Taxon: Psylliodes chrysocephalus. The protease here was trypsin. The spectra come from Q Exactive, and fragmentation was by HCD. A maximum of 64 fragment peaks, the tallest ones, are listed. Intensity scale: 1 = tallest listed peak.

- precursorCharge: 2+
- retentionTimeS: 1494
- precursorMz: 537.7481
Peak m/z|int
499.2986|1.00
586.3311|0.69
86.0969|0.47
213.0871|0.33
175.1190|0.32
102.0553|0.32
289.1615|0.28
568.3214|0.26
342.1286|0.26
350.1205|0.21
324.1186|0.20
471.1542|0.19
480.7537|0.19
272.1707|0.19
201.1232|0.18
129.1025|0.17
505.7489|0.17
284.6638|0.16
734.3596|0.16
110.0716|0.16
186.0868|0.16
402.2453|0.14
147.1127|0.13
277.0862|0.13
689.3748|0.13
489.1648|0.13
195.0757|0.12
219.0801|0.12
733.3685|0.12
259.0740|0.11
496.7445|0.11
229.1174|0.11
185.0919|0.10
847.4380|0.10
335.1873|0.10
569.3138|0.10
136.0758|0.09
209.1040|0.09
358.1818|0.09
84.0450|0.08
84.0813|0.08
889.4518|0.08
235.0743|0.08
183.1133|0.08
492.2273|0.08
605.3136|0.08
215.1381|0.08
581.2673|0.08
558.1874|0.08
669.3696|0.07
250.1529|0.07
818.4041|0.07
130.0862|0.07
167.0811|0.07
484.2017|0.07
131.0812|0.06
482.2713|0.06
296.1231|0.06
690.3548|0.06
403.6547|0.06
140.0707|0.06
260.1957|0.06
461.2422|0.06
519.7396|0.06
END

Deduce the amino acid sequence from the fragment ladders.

Converting the precursor at m/z 537.7481 (2+) to neutral mass gives 1073.482 Da.

The y ladder begins at 19.018 (water plus a proton) and is read from the C-terminus:
y1 175.1190: +156.1012 = R
y2 289.1615: +114.0425 = N
y3 402.2453: +113.0838 = L/I
y4 499.2986: +97.0533 = P
y5 586.3311: +87.0325 = S
y6 733.3685: +147.0374 = M(+15.99)
MH+ minus the last y ion: 341.12 = a gap (residues unknown)

b series read N-terminus first; origin at a proton (1.007):
b2 213.0871: +212.0798 = a gap that fits D + P (order open)
b3 342.1286: +129.0415 = E
b4 489.1648: +147.0362 = M(+15.99)

Putting the steps together: [gap 212.0798]EM(+15.99)SPLNR. This is not a full sequence. L = Leu or Ile.

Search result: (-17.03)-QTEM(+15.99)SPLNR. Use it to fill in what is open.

212.0798 = (-17.03)-QT (calculated 212.080)
The peptide's calculated mass is 1073.481 Da.

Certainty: 0.99
Fragment assignments: y4 499.30 | y5 586.33 | imm. L/I 86.10 | b2 213.09 | y1 175.12 | imm. E 102.06 | y2 289.16 | y5-H2O 568.32 | b3 342.13 | b3-H2O 324.12 | b4-H2O 471.15 | parent-CH4SO(2+) 505.75 | y5-H2O(2+) 284.66 | y3 402.25 | internal EM(+15.99) 277.09 | b4 489.16 | b2-H2O 195.08 | y6 733.37 | internal EM(+15.99)-H2O 259.07 | a2 185.09 | y6-H2O(2+) 358.18 | a1 84.05 | internal M(+15.99)S 235.07 | b5-H2O 558.19 | y6-CH4SO 669.37 | y4(2+) 250.15 | y4-NH3 482.27